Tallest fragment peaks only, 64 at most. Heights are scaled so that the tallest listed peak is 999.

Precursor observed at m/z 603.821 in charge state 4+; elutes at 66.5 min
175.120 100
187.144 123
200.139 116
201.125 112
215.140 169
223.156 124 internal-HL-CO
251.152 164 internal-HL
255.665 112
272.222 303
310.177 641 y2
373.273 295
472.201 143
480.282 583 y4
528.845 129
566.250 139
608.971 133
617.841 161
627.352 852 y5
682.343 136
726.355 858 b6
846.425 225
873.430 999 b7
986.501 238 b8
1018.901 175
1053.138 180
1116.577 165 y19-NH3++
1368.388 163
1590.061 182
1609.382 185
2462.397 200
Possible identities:
  YRTFTGFLQHLGHNLFGLYK - 0.90
Modified residues: none; Elemental formula: C116H166N30O27; Theoretical neutral mass: 2411.2539 Da; Bond coverage: 6 of 19; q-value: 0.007; Neutral mass: 2411.255 Da; Residues whose order the peaks leave open: Y1-G6, Q9-L15, G17-L18, Y19-K20

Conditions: Sample species: Mus musculus. Sample details: material: feces. The proteins were cleaved with trypsin. MS instrument: Q Exactive.